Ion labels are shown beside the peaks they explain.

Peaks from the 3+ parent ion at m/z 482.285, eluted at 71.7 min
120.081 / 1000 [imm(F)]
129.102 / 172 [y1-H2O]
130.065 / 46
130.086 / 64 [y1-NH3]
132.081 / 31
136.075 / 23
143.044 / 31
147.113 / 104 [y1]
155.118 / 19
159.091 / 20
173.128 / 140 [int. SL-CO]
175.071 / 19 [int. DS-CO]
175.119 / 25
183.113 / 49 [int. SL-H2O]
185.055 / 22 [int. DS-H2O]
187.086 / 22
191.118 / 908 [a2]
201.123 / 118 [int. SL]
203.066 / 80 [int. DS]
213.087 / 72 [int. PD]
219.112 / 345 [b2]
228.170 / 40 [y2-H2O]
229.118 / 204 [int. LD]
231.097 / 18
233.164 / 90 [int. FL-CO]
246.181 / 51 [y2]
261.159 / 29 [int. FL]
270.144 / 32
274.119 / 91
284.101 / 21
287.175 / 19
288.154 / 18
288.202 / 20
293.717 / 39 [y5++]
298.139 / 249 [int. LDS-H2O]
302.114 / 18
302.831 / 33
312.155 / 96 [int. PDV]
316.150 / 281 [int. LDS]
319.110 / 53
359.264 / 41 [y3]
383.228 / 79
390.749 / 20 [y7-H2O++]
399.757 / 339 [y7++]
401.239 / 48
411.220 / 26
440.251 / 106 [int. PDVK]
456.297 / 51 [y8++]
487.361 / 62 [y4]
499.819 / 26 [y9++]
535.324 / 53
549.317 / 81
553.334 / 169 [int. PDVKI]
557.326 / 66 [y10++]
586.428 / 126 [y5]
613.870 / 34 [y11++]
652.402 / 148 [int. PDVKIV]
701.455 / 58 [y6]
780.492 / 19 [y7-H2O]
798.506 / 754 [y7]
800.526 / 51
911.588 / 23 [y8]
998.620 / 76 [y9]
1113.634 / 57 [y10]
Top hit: AFLDSLPDVKIVK [0.99]
Modifications: none; Molecular formula: C68H113N15O19; Calculated monoisotopic mass: 1443.8337 Da; Explained intensity: 88%; Bonds covered: 11 of 12; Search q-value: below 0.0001; Neutral mass: 1443.833 Da

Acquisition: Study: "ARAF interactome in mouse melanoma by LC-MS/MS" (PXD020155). Sample species: Mus musculus. Digestion was done with trypsin. The measurements used Q Exactive HF-X as the mass spectrometer and HCD for fragmentation.